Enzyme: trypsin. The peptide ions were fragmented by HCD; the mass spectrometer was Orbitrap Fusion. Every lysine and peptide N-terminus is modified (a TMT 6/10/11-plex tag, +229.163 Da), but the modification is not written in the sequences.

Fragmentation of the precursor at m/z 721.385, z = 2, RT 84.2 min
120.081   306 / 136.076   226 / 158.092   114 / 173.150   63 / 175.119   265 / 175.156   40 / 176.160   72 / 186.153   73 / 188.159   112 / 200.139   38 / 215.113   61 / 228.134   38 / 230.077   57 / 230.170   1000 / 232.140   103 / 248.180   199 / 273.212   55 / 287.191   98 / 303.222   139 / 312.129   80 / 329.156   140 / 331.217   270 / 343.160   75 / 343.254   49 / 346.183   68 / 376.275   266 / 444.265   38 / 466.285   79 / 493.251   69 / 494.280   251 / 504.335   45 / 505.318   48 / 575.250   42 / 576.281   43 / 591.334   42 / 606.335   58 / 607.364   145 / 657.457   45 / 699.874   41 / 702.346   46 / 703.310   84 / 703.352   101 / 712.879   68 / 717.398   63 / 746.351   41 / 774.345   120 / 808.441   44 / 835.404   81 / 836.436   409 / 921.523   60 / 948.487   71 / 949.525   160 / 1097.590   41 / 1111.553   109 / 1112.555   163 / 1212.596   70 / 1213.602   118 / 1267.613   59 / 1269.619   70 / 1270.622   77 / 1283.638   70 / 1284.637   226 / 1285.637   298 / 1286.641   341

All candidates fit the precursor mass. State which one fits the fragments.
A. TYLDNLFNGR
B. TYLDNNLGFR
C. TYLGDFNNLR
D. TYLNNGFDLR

(A)
Matches (b and y ions) = 13 for A, 9 for B, 7 for C and 7 for D.

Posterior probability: 99%
Annotation:
ion	m/z
F immonium	120.081
Y immonium	136.076
y(1)-NH3	158.092
y(1)	175.119
internal-NL-CO	200.139
y(2)-NH3	215.113
internal-NL	228.134
internal-DN	230.077
intact tag	230.170
y(2)	232.140
a(1)	303.222
y(3)-NH3	329.156
b(1)	331.217
internal-LDN	343.160
y(3)	346.183
a(2)	466.285
y(4)	493.251
b(2)	494.280
y(5)	606.335
b(3)	607.364
y(6)-NH3	703.352
a(5)	808.441
y(7)	835.404
b(5)	836.436
a(6)	921.523
y(8)	948.487
b(6)	949.525
y(9)	1111.553